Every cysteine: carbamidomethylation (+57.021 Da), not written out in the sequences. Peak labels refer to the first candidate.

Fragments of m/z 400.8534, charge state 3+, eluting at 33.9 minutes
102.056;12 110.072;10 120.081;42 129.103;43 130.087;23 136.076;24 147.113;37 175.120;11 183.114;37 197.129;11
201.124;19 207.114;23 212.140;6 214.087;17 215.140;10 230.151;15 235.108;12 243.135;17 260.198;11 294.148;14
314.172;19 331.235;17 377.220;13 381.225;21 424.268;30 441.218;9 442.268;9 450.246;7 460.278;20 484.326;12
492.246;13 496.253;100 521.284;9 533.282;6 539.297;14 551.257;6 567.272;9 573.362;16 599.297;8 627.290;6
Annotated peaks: 147.113 = y1 +K, 294.148 = y2 +M(+15.99), 441.218 = y3 +F, 243.135 = b2 +EL, 129.103 = y1-H2O, 130.087 = y1-NH3, 230.151 = y2-CH4SO, 377.220 = y3-CH4SO, 492.246 = y4-CH4SO, 381.225 = b3-H2O, 496.253 = b4-H2O, 627.290 = b5-H2O, 102.056 = a1, 215.140 = a2, 120.081 = immonium F
Assignment: ELRDMDFM(+15.99)K [secure]
Chemical formula: C50H81N13O17S2 | Calculated mass: 1199.5315 Da | Share of listed intensity explained: 51% | Bonds covered: 4 of 8 | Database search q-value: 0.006

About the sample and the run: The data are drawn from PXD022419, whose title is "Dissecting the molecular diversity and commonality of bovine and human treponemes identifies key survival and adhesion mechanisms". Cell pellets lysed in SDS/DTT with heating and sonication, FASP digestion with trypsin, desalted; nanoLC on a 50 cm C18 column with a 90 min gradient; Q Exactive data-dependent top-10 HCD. Conditions of this sample: organism: Treponema sp. T19; material: cell pellet. Digestion protease: trypsin. The mass spectrometer used for acquisition was Q Exactive.